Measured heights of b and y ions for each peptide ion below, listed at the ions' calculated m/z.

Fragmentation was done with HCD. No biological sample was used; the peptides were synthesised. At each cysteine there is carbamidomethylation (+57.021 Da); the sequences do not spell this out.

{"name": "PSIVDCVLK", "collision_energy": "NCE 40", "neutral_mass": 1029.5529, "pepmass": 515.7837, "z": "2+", "mz_array": [147.1128, 185.0921, 260.1969, 298.1761, 359.2653, 367.1993, 512.2715, 519.2960, 634.3229, 672.3021, 733.3913, 846.4753, 933.5074], "intensity_array": [445, 999, 466, 239, 177, 26, 127, 378, 332, 49, 460, 244, 466], "ann": ["y1", "b2", "y2", "b3", "y3", "y6 2+", "b5", "y4", "y5", "b6", "y6", "y7", "y8"]}

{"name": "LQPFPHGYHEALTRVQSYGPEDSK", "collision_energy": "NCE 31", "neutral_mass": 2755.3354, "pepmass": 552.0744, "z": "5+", "mz_array": [147.1128, 234.1448, 242.1499, 288.1372, 316.6479, 349.1718, 464.2349, 478.2144, 575.2672, 606.2990, 632.2886, 633.3097, 639.3067, 679.6606, 683.8335, 695.8488, 725.3469, 740.3755, 757.6978, 775.8941, 806.7206, 840.4154, 882.3840, 908.9448, 1018.9872], "intensity_array": [129, 557, 440, 29, 13, 75, 14, 29, 70, 98, 93, 40, 18, 80, 73, 23, 342, 151, 999, 235, 88, 127, 20, 48, 143], "ann": ["y1", "y2", "b2", "y5 2+", "y6 2+", "y3", "b12 3+", "y4", "y5", "y16 3+", "y6", "y11 2+", "b11 2+", "y18 3+", "y12 2+", "b12 2+", "y19 3+", "y13 2+", "y20 3+", "y14 2+", "y21 3+", "y15 2+", "y8", "y16 2+", "y18 2+"]}

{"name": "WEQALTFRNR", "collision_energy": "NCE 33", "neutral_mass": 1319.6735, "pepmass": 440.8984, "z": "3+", "mz_array": [175.1190, 223.1351, 289.1619, 296.6693, 316.1292, 347.1932, 403.7352, 439.2538, 444.1878, 445.2630, 503.2831, 567.8044, 592.3314, 693.3791, 806.4631, 877.5002], "intensity_array": [103, 5, 44, 23, 41, 84, 101, 279, 4, 8, 665, 999, 15, 29, 15, 16], "ann": ["y1", "y3 2+", "y2", "y4 2+", "b2", "y5 2+", "y6 2+", "y7 2+", "b3", "y3", "y8 2+", "y9 2+", "y4", "y5", "y6", "y7"]}

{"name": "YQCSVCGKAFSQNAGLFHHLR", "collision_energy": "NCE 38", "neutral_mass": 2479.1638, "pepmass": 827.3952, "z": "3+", "mz_array": [175.1190, 281.6641, 288.2030, 292.1292, 425.2619, 452.1598, 562.3209, 709.3893, 879.4948, 950.5319, 1064.5748, 1192.6334, 1279.6654, 1426.7339, 1497.7710], "intensity_array": [999, 184, 256, 806, 689, 224, 434, 421, 645, 349, 451, 187, 313, 225, 376], "ann": ["y1", "y4 2+", "y2", "b2", "y3", "b3", "y4", "y5", "y7", "y8", "y9", "y10", "y11", "y12", "y13"]}